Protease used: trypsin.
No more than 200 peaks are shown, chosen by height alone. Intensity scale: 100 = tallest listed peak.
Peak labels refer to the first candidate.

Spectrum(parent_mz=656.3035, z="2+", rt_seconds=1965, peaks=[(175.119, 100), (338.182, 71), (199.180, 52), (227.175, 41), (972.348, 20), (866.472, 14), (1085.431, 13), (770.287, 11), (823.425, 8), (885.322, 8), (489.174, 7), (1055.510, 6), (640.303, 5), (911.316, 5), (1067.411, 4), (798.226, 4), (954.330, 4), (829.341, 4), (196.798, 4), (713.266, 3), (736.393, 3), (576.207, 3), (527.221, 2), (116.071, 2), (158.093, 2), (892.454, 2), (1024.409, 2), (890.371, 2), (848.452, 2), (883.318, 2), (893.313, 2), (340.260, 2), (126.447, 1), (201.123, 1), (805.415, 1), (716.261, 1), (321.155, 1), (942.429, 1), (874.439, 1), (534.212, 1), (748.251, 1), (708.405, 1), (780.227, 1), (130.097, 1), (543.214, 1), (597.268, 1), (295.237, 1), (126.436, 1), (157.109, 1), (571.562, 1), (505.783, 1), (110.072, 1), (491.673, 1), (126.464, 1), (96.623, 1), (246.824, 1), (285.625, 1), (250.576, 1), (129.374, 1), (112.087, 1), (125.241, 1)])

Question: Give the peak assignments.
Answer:
  175.119 y1
  338.182 y2
  489.174 y3
  576.207 y4
  713.266 y5
  770.287 y6
  885.322 y7
  972.348 y8
  1085.431 y9
  543.214 y9^2
  227.175 b2
  340.260 b3
  736.393 b7
  823.425 b8
  157.109 y1-H2O
  158.093 y1-NH3
  321.155 y2-NH3
  954.330 y8-H2O
  1067.411 y9-H2O
  534.212 y9-H2O^2
  805.415 b8-H2O
  199.180 a2
  708.405 a7
  201.123 int LS
  110.072 imm. H
  112.087 imm. R-NH3

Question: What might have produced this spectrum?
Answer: LLLSDGHSC(+47.98)YR
ID confidence: 0.90